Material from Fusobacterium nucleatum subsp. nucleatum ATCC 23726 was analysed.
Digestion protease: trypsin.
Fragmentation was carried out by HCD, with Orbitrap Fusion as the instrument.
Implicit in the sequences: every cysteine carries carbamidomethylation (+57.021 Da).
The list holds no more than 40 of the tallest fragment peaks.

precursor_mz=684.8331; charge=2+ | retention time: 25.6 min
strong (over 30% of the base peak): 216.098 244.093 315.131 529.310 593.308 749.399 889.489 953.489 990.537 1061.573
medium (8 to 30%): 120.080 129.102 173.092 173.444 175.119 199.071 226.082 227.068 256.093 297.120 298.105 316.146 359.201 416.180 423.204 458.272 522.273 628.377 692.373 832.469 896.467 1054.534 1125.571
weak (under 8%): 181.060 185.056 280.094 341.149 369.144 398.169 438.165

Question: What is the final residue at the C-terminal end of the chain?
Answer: Arginine [R].

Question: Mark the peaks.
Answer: 175.119 = y1; 423.204 = y3; 522.273 = y4; 593.308 = y5; 692.373 = y6; 749.399 = y7; 896.467 = y8; 953.489 = y9; 1054.534 = y10; 1125.571 = y11; 244.093 = b2; 315.131 = b3; 416.180 = b4; 458.272 = y4-CH4SO; 529.310 = y5-CH4SO; 628.377 = y6-CH4SO; 832.469 = y8-CH4SO; 889.489 = y9-CH4SO; 990.537 = y10-CH4SO; 1061.573 = y11-CH4SO; 226.082 = b2-H2O; 227.068 = b2-NH3; 297.120 = b3-H2O; 298.105 = b3-NH3; 398.169 = b4-H2O; 216.098 = a2; 173.092 = internal AT; 120.080 = imm. F

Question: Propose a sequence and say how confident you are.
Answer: NEATGFGVAVTM[Oxidation]R - 99%

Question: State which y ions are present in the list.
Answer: y1, y3, y4, y5, y6, y7, y8, y9, y10 and y11.